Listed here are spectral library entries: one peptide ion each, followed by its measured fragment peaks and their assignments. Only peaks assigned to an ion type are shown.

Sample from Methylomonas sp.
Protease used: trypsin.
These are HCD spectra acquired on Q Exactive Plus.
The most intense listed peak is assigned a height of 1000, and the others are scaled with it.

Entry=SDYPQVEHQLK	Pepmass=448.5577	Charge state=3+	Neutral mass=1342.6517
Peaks
101.0714 126 <imm Q>
102.0554 33 <imm E>
110.0717 146 <imm H>
129.1025 383 <y1-18>
130.0866 129 <y1-17>
136.0758 1000 <imm Y>
147.1130 150 <y1>
175.0715 167 <a2>
203.0663 143 <b2>
260.1967 51 <y2>
325.1861 42 <int(PQV)>
366.1763 34 <int(VEH)>
370.2453 48 <y3-18>
371.2286 55 <y3-17>
388.2555 44 <y3>
395.1658 48 <int(EHQ)>
432.2397 43 <y7-18^2>
432.7348 98 <y7-17^2>
489.7721 202 <y8^2>
494.2350 68 <int(QVEH)>
525.3161 89 <y4>
591.2895 54 <int(PQVEH)>
654.3587 95 <y5>
719.3511 50 <int(PQVEHQ)>
753.4251 196 <y6>
863.4761 33 <y7-18>
864.4623 82 <y7-17>
881.4863 70 <y7>
978.5363 45 <y8>
$$$$
Confidence: high

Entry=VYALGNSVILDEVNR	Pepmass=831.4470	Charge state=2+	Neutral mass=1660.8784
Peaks
136.0757 503 <imm Y>
157.1335 107 <int(AL-28)>
175.1189 182 <y1>
185.1285 88 <int(AL)>
207.1118 46 <int(YA-28)>
235.1073 105 <int(YA)>
235.1438 637 <a2>
242.1495 37 <int(ALG)>
259.1040 34 <int(GNS)>
263.1388 1000 <b2>
272.1354 57 <y2-17>
285.1558 53 <int(LGN)>
289.1607 96 <y2>
334.1760 737 <b3>
348.1909 44 <int(YAL)>
358.1700 38 <int(GNSV)>
388.2296 144 <y3>
405.2119 35 <int(YALG)>
499.2601 33 <y4-18>
517.2729 468 <y4>
632.2991 252 <y5>
688.3306 30 <b7-17>
745.3835 421 <y6>
841.4413 40 <y7-17>
858.4680 621 <y7>
957.5380 285 <y8>
1044.5681 277 <y9>
1141.5887 49 <y10-17>
1158.6108 226 <y10>
1197.6195 37 <y11-18>
1198.6085 122 <y11-17>
1215.6326 774 <y11>
1311.7009 36 <y12-17>
1328.7175 234 <y12>
1382.7358 40 <y13-17>
1399.7550 217 <y13>
$$$$
Confidence: high